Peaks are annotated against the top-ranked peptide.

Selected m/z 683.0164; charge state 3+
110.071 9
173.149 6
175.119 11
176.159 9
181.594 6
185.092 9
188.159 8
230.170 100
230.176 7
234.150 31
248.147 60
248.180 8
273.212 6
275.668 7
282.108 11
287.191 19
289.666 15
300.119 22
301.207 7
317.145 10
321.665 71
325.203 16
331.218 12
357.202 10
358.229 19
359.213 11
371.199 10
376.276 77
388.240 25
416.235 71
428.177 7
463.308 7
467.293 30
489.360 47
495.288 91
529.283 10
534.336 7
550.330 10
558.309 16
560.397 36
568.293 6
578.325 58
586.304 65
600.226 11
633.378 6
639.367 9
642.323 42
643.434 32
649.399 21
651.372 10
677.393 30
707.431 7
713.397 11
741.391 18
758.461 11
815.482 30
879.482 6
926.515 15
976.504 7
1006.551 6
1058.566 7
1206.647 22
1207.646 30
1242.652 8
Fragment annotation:
mz,ion
230.17,whole tag
495.29,b3
376.28,y1
321.67,b4++
248.15,b3++
578.33,b4-CH4SO
489.36,y2
642.32,b4
560.40,y3
643.43,y4-CH4SO
677.39,b5-CH4SO
815.48,y6-CH4SO
467.29,a3
300.12,int. PSD
358.23,b2
741.39,b5
758.46,y5-CH4SO
713.40,a5
282.11,int. PSD-H2O
600.23,int. PSDQGD
371.20,b5++
110.07,Imm-H
1242.65,y10-CH4SO
428.18,int. PSDQ
301.21,b1
707.43,y4
976.50,b8-CH4SO
1058.57,y8-CH4SO
879.48,y6
273.21,a1
Interpretation: [TMT6plex]-AGHM[Oxidation]VPSDQGDM[Oxidation]ALK[TMT6plex] 0.99
Elemental formula: C80[13C]8H145N21[15N]2O28S2 | Share of listed intensity explained: 62% | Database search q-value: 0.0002 | Order not shown by the fragments: P6-Q9, G10-D11

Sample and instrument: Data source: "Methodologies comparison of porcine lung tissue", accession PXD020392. The sample derives from Sus scrofa domesticus. Sample conditions: material: lung tissue; tmt mix: control and hydrogen sulfide inhalation lung samples; fraction: fraction 4. Digestion was done with trypsin. Instrument = Orbitrap Fusion Lumos; fragmentation = HCD.